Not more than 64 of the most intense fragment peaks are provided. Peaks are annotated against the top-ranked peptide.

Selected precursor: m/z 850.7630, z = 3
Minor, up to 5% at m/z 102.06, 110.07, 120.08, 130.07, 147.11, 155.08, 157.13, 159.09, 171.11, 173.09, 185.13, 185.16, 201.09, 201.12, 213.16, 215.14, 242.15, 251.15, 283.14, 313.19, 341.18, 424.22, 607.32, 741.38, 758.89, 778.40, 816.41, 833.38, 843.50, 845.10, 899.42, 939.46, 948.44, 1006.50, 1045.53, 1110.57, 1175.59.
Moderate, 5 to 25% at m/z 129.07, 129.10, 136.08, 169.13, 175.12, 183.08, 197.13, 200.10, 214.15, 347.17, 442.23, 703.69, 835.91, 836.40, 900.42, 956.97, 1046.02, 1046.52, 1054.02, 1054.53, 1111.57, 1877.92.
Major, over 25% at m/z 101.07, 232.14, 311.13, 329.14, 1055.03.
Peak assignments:
y17²⁺: 1055.03
y2: 232.14
b3: 329.14
b3-H2O: 311.13
Imm-Q: 101.07
y17-NH3²⁺: 1046.52
internal PV: 197.13
y15²⁺: 956.97
y18²⁺: 1111.57
Imm-Y: 136.08
b2-H2O: 183.08
y1: 175.12
y14²⁺: 900.42
internal PV-CO: 169.13
internal AQ: 200.10
b17²⁺: 1046.02
y13²⁺ iso1: 836.40
internal QL-CO: 214.15
b4: 442.23
y3: 347.17
y13²⁺: 835.91
internal AQL: 313.19
y16²⁺: 1006.50
a2: 173.09
b2: 201.09
y5: 607.32
Imm-F: 120.08
internal QL: 242.15
internal VI-CO: 185.16
y18³⁺: 741.38
y19²⁺: 1175.59
a1: 102.06
y7: 899.42
b4-H2O: 424.22
internal VI: 213.16
Leading candidate: EAQLPVIENKVC[+57.0215]NRYEFLN[+0.9840]GR
Probability: 0.99
Theoretical neutral mass: 2549.2697 Da
Mass error: -1.0 ppm
Matched intensity: 75%
Cleavages seen: 13 of 20
Organism: Homo sapiens
Observed mass: 2549.267 Da

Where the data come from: Species of origin: Homo sapiens. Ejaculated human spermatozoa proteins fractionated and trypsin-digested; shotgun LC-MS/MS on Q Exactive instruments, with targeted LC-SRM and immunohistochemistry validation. Sample details: material: ejaculated spermatozoa. Enzyme used for proteolysis: trypsin. For these spectra the fragmentation method was HCD.